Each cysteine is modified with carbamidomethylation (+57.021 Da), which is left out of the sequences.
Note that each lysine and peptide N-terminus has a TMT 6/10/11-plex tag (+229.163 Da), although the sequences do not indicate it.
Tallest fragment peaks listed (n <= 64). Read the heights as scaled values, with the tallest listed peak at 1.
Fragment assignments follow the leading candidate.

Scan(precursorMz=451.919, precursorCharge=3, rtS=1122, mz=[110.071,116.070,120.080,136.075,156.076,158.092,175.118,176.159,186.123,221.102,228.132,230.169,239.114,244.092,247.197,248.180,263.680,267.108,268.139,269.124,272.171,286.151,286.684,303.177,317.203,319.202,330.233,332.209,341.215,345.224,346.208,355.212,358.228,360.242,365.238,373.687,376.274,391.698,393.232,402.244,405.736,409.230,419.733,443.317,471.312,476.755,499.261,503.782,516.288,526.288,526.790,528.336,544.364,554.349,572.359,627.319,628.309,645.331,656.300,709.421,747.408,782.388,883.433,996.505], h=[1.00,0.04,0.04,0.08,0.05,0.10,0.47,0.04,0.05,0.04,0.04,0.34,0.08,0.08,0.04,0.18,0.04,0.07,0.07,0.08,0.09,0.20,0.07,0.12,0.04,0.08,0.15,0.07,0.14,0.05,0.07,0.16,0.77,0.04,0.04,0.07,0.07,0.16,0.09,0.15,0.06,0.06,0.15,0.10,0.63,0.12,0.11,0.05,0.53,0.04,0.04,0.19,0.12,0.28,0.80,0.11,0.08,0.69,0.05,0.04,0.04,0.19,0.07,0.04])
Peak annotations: 175.118 = y1 +R; 303.177 = y2 +Q; 402.244 = y3 +V; 516.288 = y4 +N; 645.331 = y5 +E; 782.388 = y6 +H; 391.698 = y6++; 883.433 = y7 +T; 358.228 = b1 +Q; 471.312 = b2 +L; 572.359 = b3 +T; 709.421 = b4 +H; 355.212 = b4++; 419.733 = b5++ +E; 476.755 = b6++ +N; 526.288 = b7++ +V; 158.092 = y1-NH3; 286.151 = y2-NH3; 499.261 = y4-NH3; 627.319 = y5-H2O; 628.309 = y5-NH3; 554.349 = b3-H2O; 346.208 = b4-H2O++; 330.233 = a1; 443.317 = a2; 544.364 = a3; 221.102 = int. TH-H2O; 228.132 = int. VQ; 239.114 = int. TH; 244.092 = int. EN; 267.108 = int. HE; 110.071 = imm(H); 230.169 = whole tag; 526.790 = b7++ iso1
Candidate sequences:
- QLTHENVQR	0.99
Calculated mass: 1352.7364 Da | Bonds covered: 8 of 8 | Protein's organism: Mus musculus | Measured neutral mass: 1352.735 Da | Residues the ladder does not order: none

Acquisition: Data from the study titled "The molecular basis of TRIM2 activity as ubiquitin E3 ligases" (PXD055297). Organisms in this study: Homo sapiens and Mus musculus. Digested with trypsin. The peptide ions were fragmented by HCD.